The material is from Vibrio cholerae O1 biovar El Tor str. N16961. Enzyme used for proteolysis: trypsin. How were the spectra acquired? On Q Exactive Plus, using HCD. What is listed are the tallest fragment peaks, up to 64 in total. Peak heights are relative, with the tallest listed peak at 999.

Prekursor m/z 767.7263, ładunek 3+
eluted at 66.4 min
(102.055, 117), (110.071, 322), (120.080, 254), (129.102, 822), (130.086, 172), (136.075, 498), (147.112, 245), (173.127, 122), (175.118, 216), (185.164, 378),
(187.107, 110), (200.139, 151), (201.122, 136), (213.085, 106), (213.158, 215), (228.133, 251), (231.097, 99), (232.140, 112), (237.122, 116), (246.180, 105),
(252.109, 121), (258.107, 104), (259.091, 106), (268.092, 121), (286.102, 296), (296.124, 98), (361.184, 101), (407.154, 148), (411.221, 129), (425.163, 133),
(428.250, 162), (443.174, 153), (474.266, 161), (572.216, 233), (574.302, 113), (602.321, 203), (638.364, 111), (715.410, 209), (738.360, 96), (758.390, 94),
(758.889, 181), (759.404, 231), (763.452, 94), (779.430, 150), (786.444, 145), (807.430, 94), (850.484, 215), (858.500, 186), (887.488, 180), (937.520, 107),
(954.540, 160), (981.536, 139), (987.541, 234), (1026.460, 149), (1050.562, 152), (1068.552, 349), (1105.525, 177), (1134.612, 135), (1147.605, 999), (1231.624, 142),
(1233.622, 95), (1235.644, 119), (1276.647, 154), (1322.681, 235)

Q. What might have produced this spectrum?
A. [Gln->pyro-Glu]-QTTEEVQNLKPYTALQLEGR [99%]

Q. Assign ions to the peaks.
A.
imm E 102.06
imm Y 136.08
y_1 175.12
b_2 213.09
y_2 232.14
b_3-18 296.12
y_3 361.18
b_4-18 425.16
b_4 443.17
y_4 474.27
b_5 572.22
y_10(2+) 574.30
y_5 602.32
y_11(2+) 638.36
y_6 715.41
y_7 786.44
y_14-17(2+) 807.43
y_8 887.49
b_9 1026.46
y_9 1050.56
y_10 1147.61
b_11-18 1233.62

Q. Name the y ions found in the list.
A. y1, y2, y3, y4, y5, y6, y7, y8, y9, y10 and y11.